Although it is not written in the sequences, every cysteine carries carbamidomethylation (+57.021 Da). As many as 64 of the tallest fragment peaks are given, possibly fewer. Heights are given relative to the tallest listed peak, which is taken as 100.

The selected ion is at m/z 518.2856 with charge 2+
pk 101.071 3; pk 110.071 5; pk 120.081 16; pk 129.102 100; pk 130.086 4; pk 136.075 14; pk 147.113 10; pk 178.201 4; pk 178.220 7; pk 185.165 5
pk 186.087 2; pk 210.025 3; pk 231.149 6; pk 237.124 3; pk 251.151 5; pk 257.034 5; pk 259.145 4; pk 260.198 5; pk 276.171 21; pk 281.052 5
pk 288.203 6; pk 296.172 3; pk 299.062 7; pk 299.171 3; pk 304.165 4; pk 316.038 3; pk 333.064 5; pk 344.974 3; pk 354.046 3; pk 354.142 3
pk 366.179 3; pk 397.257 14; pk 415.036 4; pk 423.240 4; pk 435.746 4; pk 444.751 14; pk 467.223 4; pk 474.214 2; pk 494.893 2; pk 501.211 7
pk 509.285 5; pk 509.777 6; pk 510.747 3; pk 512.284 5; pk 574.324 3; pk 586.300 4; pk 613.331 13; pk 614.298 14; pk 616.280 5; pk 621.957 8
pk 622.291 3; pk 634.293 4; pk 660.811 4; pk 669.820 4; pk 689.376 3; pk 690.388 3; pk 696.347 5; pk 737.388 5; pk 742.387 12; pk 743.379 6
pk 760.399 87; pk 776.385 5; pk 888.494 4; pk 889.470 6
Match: FKFTDHLK - 0.99
Calculated monoisotopic mass: 1034.5549 Da
Precursor mass error: +1.7 ppm
Neutral mass: 1034.557 Da
Specificity: one end was not made by the enzyme
Order taken from the database: none
Peak assignments: 147.113 is y1, 260.198 is y2, 397.257 is y3, 512.284 is y4, 613.331 is y5, 760.399 is y6, 888.494 is y7, 444.751 is y7++, 276.171 is b2, 423.240 is b3, 129.102 is y1-H2O, 130.086 is y1-NH3, 742.387 is y6-H2O, 743.379 is y6-NH3, 435.746 is y7-H2O++, 259.145 is b2-NH3, 622.291 is b5-NH3, 509.285 is parent-H2O++, 509.777 is parent-NH3++, 251.151 is int(HL), 354.142 is int(TDH), 366.179 is int(DHL), 467.223 is int(TDHL), 501.211 is int(FTDH), 110.071 is immonium H, 120.081 is immonium F

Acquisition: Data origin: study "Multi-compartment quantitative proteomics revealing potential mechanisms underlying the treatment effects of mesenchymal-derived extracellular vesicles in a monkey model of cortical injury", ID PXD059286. Species of origin: Macaca mulatta. Sample details: material: depleted plasma; health: cortical injury of primary motor cortex; time: 14 days after injury (before second infusion). Protease: trypsin. The fragmentation method was HCD, and the measurements were made on Orbitrap Fusion Lumos.